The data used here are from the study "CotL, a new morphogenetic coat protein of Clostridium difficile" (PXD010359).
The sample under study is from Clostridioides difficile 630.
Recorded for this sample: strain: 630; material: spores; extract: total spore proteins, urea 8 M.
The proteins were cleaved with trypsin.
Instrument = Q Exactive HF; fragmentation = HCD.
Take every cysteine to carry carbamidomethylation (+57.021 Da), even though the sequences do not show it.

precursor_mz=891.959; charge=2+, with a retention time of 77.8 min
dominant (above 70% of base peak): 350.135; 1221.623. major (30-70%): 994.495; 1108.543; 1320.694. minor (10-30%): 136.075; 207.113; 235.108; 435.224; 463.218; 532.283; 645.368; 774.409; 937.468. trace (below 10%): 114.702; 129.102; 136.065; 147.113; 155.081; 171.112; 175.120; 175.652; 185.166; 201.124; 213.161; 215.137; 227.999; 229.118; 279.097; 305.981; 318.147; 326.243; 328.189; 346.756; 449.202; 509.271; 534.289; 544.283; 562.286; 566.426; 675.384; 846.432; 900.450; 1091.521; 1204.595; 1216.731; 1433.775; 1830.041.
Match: AYDIVLNGYEIGGGSVR (high)
Formula: C79H123N21O26 | Share of listed intensity explained: 89% | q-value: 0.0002 | Source protein: Aspartate--tRNA ligase (aspS, Q183H4) | Taxon: Clostridioides difficile
Assignments: 175.120 -> y1, 532.283 -> y6, 645.368 -> y7, 774.409 -> y8, 937.468 -> y9, 994.495 -> y10, 1108.543 -> y11, 1221.623 -> y12, 1320.694 -> y13, 1433.775 -> y14, 235.108 -> b2, 350.135 -> b3, 463.218 -> b4, 562.286 -> b5, 846.432 -> b8, 1091.521 -> y11-NH3, 1204.595 -> y12-NH3, 544.283 -> b5-H2O, 207.113 -> a2, 435.224 -> a4, 534.289 -> a5, 171.112 -> int IG, 185.166 -> int IV-CO, 201.124 -> int DI-CO, 213.161 -> int IV, 229.118 -> int DI, 279.097 -> int YD, 326.243 -> int IVL, 328.189 -> int DIV, 136.075 -> immonium Y